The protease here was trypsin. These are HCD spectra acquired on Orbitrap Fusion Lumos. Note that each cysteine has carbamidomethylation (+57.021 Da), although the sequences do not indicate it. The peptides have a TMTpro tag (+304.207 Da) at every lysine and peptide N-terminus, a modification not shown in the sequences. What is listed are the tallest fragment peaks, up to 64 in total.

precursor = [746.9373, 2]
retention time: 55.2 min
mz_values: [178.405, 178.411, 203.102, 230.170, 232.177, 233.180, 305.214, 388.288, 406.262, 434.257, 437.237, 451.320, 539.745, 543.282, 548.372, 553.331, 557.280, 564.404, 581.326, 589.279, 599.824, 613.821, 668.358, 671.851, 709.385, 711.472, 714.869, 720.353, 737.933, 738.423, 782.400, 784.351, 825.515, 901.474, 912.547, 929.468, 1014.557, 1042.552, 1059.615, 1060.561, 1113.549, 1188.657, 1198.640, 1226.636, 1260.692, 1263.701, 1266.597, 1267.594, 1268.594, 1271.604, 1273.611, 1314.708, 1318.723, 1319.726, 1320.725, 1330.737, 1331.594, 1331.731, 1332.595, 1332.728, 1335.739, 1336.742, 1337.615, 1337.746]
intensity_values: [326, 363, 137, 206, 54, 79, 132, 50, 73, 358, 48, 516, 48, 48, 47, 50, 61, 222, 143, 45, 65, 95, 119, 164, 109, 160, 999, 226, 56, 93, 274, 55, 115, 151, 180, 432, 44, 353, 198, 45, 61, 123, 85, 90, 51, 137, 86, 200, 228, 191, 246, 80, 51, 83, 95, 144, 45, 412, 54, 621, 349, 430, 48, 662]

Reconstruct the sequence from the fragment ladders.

Precursor: m/z 746.9373; charge: 2+; neutral mass: 1491.860 Da.

y ladder as read from the C-terminus, with water plus a proton (19.018) as the base:
y1 451.320: +432.302 = K(+304.21)
y2 564.404: +113.084 = L/I
y3 711.472: +147.068 = F
y4 825.515: +114.043 = N
y5 912.547: +87.032 = S
y6 1059.615: +147.068 = F
How far from the last y ion to MH+? 433.25 = E with the terminal +304.21

We read the b series from the N-terminus, starting from a proton (1.007):
b1 434.257: +433.250 = E with the terminal +304.21
b2 581.326: +147.069 = F
b3 668.358: +87.032 = S
b4 782.400: +114.042 = N
b5 929.468: +147.068 = F
b6 1042.552: +113.084 = L/I
(MH+ - H2O) less the final b ion: 432.30 = K(+304.21)

With a calculated mass of 1491.858 Da, EFSNFLK is the matched peptide. These steps cannot tell L from I.

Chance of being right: 99%
Fragment ions: cleaved tag 305.214; a1 406.262; b1 434.257; y1 451.320; a2 553.331; y2 564.404; b2 581.326; b3 668.358; y3 711.472; p-H2O++ 737.933; p-NH3++ 738.423; b4 782.400; y4 825.515; a5 901.474; y5 912.547; b5 929.468; a6 1014.557; b6 1042.552; y6 1059.615